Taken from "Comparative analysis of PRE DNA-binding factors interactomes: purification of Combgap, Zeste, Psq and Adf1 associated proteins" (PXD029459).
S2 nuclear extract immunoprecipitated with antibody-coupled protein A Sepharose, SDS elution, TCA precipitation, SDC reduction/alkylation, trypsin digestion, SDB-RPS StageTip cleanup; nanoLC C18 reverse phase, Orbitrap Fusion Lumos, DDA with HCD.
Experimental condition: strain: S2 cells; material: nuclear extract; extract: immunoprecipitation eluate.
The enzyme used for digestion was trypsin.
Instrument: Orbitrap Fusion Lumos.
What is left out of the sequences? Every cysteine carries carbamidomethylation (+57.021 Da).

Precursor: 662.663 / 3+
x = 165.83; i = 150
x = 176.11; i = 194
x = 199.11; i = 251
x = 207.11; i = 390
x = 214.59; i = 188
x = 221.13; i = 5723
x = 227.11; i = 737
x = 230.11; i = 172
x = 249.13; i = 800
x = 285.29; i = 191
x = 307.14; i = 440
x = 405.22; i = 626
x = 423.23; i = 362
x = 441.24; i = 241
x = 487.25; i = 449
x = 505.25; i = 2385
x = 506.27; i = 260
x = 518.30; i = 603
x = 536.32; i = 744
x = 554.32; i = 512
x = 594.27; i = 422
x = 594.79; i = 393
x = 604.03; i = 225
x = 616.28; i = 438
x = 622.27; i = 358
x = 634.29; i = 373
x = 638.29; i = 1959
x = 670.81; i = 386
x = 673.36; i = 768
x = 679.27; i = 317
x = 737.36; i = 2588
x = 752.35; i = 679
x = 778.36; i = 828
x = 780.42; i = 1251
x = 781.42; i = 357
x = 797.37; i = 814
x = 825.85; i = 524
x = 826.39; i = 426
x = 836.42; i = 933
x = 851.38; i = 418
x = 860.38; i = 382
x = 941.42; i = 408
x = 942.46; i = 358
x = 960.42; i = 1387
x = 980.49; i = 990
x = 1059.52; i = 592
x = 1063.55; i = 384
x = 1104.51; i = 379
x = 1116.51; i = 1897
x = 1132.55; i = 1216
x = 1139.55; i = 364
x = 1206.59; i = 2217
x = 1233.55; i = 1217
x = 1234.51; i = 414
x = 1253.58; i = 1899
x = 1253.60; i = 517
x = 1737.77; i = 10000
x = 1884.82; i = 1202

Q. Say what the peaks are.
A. {"199.11": "a2", "227.11": "b2", "423.23": "b4-H2O", "441.24": "b4", "536.32": "b5-H2O", "554.32": "b5", "594.79": "y11-H2O++", "638.29": "y5", "673.36": "y6-CH4SO", "737.36": "y6", "780.42": "b7", "836.42": "y7", "980.49": "y9", "1063.55": "b10", "1132.55": "b11-H2O", "1206.59": "y11"}

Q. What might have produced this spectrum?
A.
#1 EPLTLPEPEGSVVTM[Oxidation]NEK | 99%

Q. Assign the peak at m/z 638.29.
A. m/z 638.29 is identified as y5, representing the last 5 residues (TMNEK), charge 1+.

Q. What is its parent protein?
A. Protein held out wings (how, O01367), residues 123 to 140.

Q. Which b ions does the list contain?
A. b2, b4, b5, b7 and b10.